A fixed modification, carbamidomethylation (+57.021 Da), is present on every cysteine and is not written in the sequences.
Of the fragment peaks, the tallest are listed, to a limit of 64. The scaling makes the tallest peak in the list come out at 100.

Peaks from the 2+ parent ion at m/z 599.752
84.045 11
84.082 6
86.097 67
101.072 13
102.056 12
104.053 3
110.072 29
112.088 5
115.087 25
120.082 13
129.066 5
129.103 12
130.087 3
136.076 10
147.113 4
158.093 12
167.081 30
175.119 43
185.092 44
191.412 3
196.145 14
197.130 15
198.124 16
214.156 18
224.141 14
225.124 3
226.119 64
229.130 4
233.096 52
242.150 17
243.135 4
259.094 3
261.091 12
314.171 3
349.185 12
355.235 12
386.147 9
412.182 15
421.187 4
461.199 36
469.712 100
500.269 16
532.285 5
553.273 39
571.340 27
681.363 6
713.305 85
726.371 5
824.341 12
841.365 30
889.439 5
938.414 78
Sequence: EMPQCGFSSR, very high
Modified residues: only the fixed ones
Theoretical neutral mass: 1197.4907 Da
Share of listed intensity explained: 62%
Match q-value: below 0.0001
Taxon: Paracoccus denitrificans
Precursor neutral mass: 1197.489 Da
Fragment assignments: [(469.71, "y8(2+)"), (713.31, "y6"), (938.41, "y8"), (226.12, "internal-PQ"), (233.10, "a2"), (175.12, "y1"), (553.27, "y5"), (461.20, "y8-NH3(2+)"), (841.37, "y7"), (198.12, "internal-PQ-CO"), (412.18, "y7-H2O(2+)"), (101.07, "immonium Q"), (120.08, "immonium F"), (102.06, "a1"), (349.19, "y3"), (824.34, "y7-NH3"), (158.09, "y1-NH3"), (261.09, "b2"), (84.05, "immonium E-H2O"), (386.15, "internal-PQC"), (112.09, "immonium R-NH3"), (421.19, "y7(2+)"), (104.05, "immonium M")]

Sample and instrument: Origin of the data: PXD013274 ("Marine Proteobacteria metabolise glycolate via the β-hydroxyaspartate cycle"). The material is from Paracoccus denitrificans PD1222. Peptides were generated by digestion with trypsin. Instrument = Q Exactive.